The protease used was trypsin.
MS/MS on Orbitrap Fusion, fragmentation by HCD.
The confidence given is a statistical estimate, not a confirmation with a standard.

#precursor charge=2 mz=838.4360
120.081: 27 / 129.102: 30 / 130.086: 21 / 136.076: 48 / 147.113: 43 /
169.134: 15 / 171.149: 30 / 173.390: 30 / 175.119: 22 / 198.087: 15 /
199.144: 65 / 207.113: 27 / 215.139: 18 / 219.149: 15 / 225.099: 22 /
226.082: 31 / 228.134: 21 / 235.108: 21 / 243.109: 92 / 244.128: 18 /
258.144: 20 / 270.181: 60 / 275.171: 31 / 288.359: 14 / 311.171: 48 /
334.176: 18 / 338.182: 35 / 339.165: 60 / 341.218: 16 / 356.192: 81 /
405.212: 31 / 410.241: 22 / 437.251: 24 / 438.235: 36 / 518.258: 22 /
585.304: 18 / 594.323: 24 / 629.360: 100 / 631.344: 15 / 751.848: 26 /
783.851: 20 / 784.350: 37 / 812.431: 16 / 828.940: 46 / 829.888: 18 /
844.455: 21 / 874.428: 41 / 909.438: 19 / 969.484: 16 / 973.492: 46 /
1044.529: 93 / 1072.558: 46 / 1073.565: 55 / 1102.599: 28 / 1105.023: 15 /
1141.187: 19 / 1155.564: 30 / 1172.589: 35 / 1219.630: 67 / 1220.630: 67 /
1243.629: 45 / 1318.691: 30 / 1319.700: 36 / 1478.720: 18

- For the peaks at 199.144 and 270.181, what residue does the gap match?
  A difference of 71.037 is observed; it matches alanine (A), residue mass 71.037.

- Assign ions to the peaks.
  147.113  y1
275.171  y3
518.258  y5
631.344  y6
874.428  y8
1044.529  y10
1172.589  y11
1243.629  y12
199.144  b2
270.181  b3
129.102  y1-H2O
130.086  y1-NH3
258.144  y3-NH3
1155.564  y11-NH3
171.149  a2
334.176  int VAY
405.212  int VAYA
136.076  Y immonium

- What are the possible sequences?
  VVAYAQGLNEIQDGAK
Confidence in the match: 0.99

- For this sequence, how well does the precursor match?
  Calculated m/z: 838.4361; error: -0.2 ppm.

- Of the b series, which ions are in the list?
  b2 and b3.

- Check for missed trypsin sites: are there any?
  None.

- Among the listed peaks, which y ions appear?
  y1, y3, y5, y6, y8, y10, y11 and y12.